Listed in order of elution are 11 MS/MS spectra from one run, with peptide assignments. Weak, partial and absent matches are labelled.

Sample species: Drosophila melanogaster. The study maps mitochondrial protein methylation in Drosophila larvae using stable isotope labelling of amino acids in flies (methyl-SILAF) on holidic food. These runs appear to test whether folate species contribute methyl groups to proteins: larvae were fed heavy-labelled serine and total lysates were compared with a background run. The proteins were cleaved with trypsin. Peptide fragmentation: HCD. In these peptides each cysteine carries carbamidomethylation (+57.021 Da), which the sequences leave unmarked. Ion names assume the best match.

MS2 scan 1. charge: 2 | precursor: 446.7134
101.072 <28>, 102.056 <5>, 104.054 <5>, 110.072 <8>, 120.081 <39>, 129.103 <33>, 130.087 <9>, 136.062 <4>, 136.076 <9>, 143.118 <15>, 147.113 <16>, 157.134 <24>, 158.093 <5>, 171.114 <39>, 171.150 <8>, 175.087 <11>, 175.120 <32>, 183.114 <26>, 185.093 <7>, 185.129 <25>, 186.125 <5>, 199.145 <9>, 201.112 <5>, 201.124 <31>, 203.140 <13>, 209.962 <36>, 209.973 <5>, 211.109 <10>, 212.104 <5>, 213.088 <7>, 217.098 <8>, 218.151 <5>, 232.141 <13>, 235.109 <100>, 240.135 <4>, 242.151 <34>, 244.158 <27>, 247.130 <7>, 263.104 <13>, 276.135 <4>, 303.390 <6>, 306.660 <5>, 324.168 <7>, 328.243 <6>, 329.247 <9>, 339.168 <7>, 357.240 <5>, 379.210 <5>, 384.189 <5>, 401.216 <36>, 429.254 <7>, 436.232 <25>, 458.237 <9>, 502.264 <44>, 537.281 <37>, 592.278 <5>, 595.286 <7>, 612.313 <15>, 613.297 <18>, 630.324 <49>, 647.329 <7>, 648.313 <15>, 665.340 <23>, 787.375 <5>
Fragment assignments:
175.120: y1
401.216: y3
502.264: y4
630.324: y5
263.104: b2
158.093: y1-NH3
384.189: y3-NH3
612.313: y5-H2O
613.297: y5-NH3
306.660: y5-H2O++
235.109: a2
101.072: immonium Q
102.056: immonium E
120.081: immonium F
Assignment: DFQTPER
Reliability: strong, 95%
Precursor error: +4.0 ppm
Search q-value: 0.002
Order not fixed by the main ion series: D1-F2, P5-E6

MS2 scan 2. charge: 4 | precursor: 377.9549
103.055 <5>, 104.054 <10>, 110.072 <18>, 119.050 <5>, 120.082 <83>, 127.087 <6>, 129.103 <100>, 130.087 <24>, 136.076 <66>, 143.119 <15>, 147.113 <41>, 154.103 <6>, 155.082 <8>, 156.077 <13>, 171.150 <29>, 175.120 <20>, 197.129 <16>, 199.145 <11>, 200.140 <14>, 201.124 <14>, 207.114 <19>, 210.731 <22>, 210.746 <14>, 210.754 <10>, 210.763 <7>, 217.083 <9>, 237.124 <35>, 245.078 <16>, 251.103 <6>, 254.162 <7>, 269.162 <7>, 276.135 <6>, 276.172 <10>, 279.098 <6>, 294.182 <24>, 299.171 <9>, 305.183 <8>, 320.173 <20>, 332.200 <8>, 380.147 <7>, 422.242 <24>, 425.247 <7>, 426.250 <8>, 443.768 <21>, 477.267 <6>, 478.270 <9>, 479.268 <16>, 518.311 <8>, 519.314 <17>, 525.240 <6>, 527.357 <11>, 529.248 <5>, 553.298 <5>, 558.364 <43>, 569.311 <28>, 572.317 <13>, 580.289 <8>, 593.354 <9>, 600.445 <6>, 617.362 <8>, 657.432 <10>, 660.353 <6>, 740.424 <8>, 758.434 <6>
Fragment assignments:
147.113: y1
294.182: y2
443.768: y7++
380.147: b3
129.103: y1-H2O
130.087: y1-NH3
276.172: y2-H2O
518.311: y4-H2O
237.124: a2
593.354: internal PRPNK
740.424: internal PRPNKF
120.082: immonium F
136.076: immonium Y
519.314: y4-H2O M+1
Assignment: TYDEIPRPNKFK isolated at M+1
Reliability: moderate, 75%

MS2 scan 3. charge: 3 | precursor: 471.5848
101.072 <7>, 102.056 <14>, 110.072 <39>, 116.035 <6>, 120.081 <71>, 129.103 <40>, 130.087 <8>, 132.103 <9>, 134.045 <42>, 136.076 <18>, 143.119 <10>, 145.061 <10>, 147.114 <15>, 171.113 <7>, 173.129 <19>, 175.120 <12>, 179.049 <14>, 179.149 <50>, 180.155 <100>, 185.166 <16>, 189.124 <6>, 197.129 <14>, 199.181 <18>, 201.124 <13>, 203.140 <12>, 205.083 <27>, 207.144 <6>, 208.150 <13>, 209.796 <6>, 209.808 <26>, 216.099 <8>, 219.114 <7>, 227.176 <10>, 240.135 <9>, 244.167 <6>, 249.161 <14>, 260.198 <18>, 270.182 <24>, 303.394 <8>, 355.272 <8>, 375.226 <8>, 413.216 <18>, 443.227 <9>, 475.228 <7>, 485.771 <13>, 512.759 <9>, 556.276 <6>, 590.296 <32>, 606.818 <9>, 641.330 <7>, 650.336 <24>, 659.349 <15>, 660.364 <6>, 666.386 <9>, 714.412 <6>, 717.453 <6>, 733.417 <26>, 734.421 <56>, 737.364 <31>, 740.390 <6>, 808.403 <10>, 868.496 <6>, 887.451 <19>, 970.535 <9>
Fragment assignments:
132.103: y1
189.124: y2
413.216: y4
740.390: y7
868.496: y8
606.818: y12++
650.336: y13++
201.124: b2
641.330: b13++
171.113: y2-H2O
240.135: b3-H2O
173.129: a2
102.056: immonium E
110.072: immonium H
Assignment: ISGASEKDIVHSGL
Reliability: strong, 90%
Precursor error: +1.3 ppm
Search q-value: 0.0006
Protein's organism: Drosophila melanogaster
Order not fixed by the main ion series: G3-E6, D8-V10, H11-S12

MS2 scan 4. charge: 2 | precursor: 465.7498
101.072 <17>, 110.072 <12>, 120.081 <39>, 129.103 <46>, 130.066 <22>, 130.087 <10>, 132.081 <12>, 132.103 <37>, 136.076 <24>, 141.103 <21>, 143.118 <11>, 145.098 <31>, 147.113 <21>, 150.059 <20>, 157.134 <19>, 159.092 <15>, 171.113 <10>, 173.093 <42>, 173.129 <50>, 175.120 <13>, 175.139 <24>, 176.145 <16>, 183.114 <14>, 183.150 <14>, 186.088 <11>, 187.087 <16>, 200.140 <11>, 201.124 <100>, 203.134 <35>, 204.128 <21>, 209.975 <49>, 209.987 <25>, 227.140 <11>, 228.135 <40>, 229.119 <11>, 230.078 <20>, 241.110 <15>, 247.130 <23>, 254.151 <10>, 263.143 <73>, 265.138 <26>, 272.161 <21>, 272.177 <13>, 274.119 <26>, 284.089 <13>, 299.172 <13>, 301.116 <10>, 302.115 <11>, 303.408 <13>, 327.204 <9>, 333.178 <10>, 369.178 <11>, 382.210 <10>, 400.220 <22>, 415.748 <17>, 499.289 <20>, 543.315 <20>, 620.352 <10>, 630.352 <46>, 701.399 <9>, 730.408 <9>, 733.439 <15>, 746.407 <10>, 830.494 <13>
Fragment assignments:
132.103: y1
247.130: y2
173.093: b2
272.161: b3
400.220: b4
499.289: b5
229.119: y2-H2O
254.151: b3-H2O
382.210: b4-H2O
145.098: a2
101.072: immonium Q
Assignment: TAVQVANDL
Reliability: very strong, 99%
Precursor error: +3.5 ppm
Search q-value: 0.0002
Protein's organism: Drosophila melanogaster
Order not fixed by the main ion series: T1-A2, A6-N7

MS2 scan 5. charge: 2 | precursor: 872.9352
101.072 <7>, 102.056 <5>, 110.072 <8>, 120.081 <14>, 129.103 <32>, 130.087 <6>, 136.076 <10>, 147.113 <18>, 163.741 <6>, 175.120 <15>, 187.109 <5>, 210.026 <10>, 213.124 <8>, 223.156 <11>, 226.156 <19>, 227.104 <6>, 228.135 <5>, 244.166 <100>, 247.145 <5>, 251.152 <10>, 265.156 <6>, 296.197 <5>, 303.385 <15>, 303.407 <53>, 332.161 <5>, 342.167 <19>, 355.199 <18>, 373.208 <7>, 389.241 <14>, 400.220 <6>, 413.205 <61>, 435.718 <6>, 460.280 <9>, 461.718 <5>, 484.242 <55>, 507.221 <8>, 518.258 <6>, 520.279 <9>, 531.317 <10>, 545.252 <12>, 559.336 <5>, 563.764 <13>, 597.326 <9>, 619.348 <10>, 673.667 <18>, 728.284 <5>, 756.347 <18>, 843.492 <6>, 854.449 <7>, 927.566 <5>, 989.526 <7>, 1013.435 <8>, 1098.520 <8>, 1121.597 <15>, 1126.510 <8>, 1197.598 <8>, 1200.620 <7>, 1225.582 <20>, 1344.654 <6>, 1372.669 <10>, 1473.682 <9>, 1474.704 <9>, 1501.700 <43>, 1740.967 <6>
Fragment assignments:
147.113: y1
244.166: y2
373.208: y3
520.279: y4
619.348: y5
989.526: y8
1200.620: y10
545.252: b4
756.347: b6
1013.435: b8
507.221: b8++
1126.510: b9
563.764: b9++
1225.582: b10
1501.700: b12
129.103: y1-H2O
130.087: y1-NH3
226.156: y2-H2O
355.199: y3-H2O
1098.520: a9
1197.598: a10
227.104: internal EP
247.145: internal VF
102.056: immonium E
120.081: immonium F
Assignment: CIRDPNPCIVFEPK
Reliability: very strong, 99%
Precursor error: +7.0 ppm
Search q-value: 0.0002
Order not fixed by the main ion series: C1-D4, P5-N6, P7-C8

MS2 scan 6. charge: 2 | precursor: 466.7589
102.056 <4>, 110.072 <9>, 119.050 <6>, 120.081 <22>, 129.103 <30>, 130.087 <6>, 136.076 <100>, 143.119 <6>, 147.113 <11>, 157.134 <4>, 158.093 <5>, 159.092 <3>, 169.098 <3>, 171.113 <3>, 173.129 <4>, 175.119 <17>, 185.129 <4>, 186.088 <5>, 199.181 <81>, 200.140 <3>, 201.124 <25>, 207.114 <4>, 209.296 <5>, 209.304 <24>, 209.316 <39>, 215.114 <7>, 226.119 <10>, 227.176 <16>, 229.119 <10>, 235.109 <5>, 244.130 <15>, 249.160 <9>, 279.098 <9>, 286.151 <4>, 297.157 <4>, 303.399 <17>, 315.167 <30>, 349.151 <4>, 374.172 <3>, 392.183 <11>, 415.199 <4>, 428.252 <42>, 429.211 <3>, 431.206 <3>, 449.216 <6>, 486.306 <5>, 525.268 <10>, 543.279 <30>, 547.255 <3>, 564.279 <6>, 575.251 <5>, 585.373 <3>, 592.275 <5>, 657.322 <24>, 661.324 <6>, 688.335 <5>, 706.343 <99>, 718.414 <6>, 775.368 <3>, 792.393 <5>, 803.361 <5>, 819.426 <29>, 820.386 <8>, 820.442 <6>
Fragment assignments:
147.113: y1
244.130: y2
315.167: y3
428.252: y4
543.279: y5
706.343: y6
819.426: y7
227.176: b2
129.103: y1-H2O
130.087: y1-NH3
226.119: y2-H2O
297.157: y3-H2O
525.268: y5-H2O
688.335: y6-H2O
199.181: a2
157.134: internal LA-CO
185.129: internal LA
201.124: internal DL-CO
229.119: internal DL
279.098: internal YD
392.183: internal LYD
136.076: immonium Y
Assignment: LLYDLAD(-h2o)K
Reliability: strong, 90%
Precursor error: +1.9 ppm
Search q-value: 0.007
Protein's organism: Drosophila melanogaster
Order not fixed by the main ion series: none

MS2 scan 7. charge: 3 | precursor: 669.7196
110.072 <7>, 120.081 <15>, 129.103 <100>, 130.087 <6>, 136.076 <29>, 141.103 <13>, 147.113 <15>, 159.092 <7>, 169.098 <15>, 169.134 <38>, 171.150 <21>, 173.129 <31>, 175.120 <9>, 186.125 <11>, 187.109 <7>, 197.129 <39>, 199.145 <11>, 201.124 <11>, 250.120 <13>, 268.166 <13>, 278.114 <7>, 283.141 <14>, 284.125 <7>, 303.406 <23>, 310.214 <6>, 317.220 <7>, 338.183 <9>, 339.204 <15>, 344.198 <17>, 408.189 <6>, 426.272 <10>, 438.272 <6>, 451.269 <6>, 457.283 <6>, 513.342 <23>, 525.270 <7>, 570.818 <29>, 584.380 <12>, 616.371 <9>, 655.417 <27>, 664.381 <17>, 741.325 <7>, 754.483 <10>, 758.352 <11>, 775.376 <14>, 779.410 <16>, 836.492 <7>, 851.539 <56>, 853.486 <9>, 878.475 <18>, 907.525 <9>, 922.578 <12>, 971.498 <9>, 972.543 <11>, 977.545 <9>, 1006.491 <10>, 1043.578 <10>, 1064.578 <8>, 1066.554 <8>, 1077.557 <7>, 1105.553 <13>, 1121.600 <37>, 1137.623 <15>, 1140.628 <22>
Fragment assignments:
147.113: y1
317.220: y3
513.342: y5
584.380: y6
655.417: y7
754.483: y8
851.539: y9
426.272: y9++
922.578: y10
278.114: b2
775.376: b8
971.498: b10
129.103: y1-H2O
130.087: y1-NH3
201.124: y2-NH3
758.352: b8-NH3
250.120: a2
268.166: internal APV
310.214: internal PVI
339.204: internal AAPV
136.076: immonium Y
Assignment: NYNGIAAAPVIAPVAAPVVAK isolated at M+1
Reliability: strong, 85%
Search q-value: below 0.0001
Order not fixed by the main ion series: N1-Y2, N3-A8, P9-V10, P17-V18, V19-A20

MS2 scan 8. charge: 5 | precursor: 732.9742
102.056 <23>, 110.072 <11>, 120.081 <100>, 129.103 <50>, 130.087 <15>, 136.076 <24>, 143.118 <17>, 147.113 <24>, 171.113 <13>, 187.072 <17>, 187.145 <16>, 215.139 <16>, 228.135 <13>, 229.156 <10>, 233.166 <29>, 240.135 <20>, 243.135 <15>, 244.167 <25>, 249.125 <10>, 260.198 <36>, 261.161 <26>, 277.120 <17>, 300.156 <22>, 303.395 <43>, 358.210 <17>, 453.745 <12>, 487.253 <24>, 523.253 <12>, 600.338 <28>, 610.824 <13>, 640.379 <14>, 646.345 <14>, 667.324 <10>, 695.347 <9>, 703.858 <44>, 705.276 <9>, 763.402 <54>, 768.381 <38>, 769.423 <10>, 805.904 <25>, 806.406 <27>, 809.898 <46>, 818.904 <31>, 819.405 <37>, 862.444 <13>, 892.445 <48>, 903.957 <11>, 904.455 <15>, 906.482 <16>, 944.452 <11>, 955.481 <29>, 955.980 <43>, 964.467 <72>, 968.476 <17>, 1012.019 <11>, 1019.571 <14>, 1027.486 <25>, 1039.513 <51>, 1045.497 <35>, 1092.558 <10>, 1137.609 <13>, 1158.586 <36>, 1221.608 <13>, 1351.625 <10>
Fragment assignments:
147.113: y1
260.198: y2
964.467: y8
1092.558: y9
1221.608: y10
805.904: y13++
862.444: y14++
955.481: y16++
1012.019: y17++
640.379: b5
769.423: b6
906.482: b7
453.745: b7++
1019.571: b8
610.824: b10++
646.345: b11++
703.858: b12++
768.381: b13++
818.904: b14++
903.957: b16++
968.476: b17++
129.103: y1-H2O
130.087: y1-NH3
695.347: b12-NH3++
809.898: b14-H2O++
143.118: internal LG-CO
171.113: internal LG
187.072: internal AD
187.145: internal TL-CO
215.139: internal TL
233.166: internal LF-CO
243.135: internal EL
249.125: internal FT
261.161: internal LF
300.156: internal LGE
705.276: internal PFTEDD
102.056: immonium E
110.072: immonium H
120.081: immonium F
806.406: y13++ M+1
819.405: b14++ M+1
904.455: b16++ M+1
955.980: y16++ M+1
Assignment: RQELIEHLSNADETLGELFLEEKPFTEDDIK isolated at M+2
Reliability: very strong, 99%
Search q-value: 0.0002
Protein's organism: Drosophila melanogaster
Order not fixed by the main ion series: R1-I5, S9-N10, F19-E21, P24-D29

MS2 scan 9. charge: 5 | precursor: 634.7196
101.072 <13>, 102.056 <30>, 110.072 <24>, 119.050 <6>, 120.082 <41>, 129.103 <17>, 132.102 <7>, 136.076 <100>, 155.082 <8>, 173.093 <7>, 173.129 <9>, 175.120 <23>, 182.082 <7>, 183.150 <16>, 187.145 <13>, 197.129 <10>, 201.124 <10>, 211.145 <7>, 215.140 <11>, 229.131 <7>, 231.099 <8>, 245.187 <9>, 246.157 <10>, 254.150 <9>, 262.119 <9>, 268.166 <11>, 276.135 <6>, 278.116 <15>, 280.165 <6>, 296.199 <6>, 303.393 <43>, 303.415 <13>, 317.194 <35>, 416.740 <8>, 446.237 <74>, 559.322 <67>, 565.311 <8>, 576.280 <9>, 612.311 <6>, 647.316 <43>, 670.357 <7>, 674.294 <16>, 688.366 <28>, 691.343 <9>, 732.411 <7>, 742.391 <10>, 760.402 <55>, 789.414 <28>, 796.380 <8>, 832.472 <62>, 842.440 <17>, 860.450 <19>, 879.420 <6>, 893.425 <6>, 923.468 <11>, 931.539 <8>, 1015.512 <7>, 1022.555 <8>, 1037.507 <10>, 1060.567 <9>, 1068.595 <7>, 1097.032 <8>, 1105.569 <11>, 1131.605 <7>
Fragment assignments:
175.120: y1
246.157: y2
317.194: y3
446.237: y4
559.322: y5
280.165: y5++
688.366: y6
789.414: y7
860.450: y8
1060.567: y10
1131.605: y11
576.280: b5
647.316: b6
760.402: b7
923.468: b8
1037.507: b9
229.131: y2-NH3
670.357: y6-H2O
842.440: y8-H2O
742.391: b7-H2O
732.411: a7
155.082: internal AT-H2O
173.093: internal AT
173.129: internal TV-CO
201.124: internal TV
231.099: internal TE
262.119: internal NF
276.135: internal QF
278.116: internal YN
101.072: immonium Q
102.056: immonium E
110.072: immonium H
120.082: immonium F
136.076: immonium Y
Assignment: KQFGDAIYNFQSMQHQIATVATEIEAAR isolated at M+2
Reliability: moderate, 65%
Runners-up: KQFGDAIYNFQSMQHQ(deam)IATVATEIEAAR isolated at M+1 (very weak, 10%); KQFGDAIYNFQSMQ(deam)HQIATVATEIEAAR isolated at M+1 (very weak, 10%); KQFGDAIYNFQ(deam)SMQHQIATVATEIEAAR isolated at M+1 (very weak, 10%)
A deamidated peptide is hard to tell from a heavier isotope of the unmodified one.

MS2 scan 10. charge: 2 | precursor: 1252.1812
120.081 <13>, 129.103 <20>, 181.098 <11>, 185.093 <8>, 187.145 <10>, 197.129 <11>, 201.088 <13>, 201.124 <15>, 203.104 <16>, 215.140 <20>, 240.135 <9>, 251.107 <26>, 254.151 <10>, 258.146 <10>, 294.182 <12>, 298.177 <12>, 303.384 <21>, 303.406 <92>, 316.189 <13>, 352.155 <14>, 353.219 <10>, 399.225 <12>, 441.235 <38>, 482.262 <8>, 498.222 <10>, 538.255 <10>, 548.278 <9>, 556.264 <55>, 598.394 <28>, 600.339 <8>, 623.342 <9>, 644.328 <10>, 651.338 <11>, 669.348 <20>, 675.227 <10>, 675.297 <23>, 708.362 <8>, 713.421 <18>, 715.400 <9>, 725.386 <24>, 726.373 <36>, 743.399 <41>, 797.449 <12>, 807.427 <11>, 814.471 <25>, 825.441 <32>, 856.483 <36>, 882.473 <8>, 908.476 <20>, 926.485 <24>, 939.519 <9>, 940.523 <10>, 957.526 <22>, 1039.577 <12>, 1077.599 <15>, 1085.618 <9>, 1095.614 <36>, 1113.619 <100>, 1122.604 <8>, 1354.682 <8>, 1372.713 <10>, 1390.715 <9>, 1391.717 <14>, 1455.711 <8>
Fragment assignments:
251.107: y2
352.155: y3
1390.715: y13
201.088: b2
644.328: b6
743.399: b7
856.483: b8
957.526: b9
1113.619: b11
548.278: y5-H2O
1372.713: y13-H2O
498.222: b5-H2O
725.386: b7-H2O
726.373: b7-NH3
939.519: b9-H2O
1095.614: b11-H2O
882.473: b17-H2O++
715.400: a7
1085.618: a11
240.135: internal TGV-H2O
254.151: internal GVP
258.146: internal TGV
298.177: internal VPT
316.189: internal TLT
441.235: internal PTLE
556.264: internal PTLED
669.348: internal PTLEDL
940.523: b9-H2O M+1
1391.717: y13 M+1
Assignment: EAVTDKVLTGVPTLEDLGVTLTTM
Reliability: strong, 90%
Precursor error: +13.6 ppm
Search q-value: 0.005
Order not fixed by the main ion series: E1-A2, V3-K6, G10-V11, P12-L21, T23-M24

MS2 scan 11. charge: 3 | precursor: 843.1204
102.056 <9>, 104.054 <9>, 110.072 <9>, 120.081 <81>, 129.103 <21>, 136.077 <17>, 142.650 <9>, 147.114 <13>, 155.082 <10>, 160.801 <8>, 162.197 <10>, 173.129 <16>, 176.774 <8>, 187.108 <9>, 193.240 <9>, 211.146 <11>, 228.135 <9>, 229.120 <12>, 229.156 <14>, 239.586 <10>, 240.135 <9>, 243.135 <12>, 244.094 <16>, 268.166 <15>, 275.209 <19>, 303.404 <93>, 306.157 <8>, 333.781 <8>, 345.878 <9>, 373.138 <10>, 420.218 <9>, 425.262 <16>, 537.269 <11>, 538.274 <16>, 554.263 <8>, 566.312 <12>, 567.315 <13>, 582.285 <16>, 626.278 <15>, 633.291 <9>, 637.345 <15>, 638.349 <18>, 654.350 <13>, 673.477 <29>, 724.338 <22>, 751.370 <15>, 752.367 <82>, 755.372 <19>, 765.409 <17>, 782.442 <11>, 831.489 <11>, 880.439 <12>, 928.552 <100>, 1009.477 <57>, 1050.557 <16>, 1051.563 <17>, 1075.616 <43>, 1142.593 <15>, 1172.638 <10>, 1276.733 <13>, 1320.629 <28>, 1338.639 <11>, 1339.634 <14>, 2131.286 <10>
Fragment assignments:
147.114: y1
275.209: y2
831.489: y8
928.552: y9
1075.616: y10
765.409: b6
880.439: b7
1009.477: b8
1338.639: b11
129.103: y1-H2O
187.108: y3-NH3++
1320.629: b11-H2O
268.166: internal PGL
102.056: immonium E
120.081: immonium F
136.077: immonium Y
1339.634: b11 M+1
Assignment: ARNYFIDEIESIFPGLSLADKK isolated at M+1
Reliability: strong, 90%
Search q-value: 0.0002
Protein's organism: Drosophila melanogaster
Order not fixed by the main ion series: A1-I6, I9-S11, G15-D20